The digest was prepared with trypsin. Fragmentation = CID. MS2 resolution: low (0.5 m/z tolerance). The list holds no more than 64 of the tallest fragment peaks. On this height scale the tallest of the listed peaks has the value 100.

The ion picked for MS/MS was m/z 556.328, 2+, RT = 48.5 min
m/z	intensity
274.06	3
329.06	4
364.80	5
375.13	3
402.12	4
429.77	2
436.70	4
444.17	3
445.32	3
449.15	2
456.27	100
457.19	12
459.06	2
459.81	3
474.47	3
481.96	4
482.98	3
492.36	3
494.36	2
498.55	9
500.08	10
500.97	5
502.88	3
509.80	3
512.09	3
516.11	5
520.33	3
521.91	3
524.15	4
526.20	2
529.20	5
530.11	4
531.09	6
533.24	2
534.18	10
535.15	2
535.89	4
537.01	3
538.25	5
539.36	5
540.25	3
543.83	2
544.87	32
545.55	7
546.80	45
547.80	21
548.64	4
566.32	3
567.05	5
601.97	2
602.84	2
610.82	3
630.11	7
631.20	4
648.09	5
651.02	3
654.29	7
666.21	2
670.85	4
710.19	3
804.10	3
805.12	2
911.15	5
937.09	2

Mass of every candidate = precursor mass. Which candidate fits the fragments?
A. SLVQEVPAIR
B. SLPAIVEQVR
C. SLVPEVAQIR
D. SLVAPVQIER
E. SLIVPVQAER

Candidate B: SLPAIVEQVR.

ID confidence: good
Identified fragments: 274.06: y2, 402.12: y3, 531.09: y4, 630.11: y5, 456.27: y8++, 481.96: b5, 710.19: b7, 631.20: y5 isotope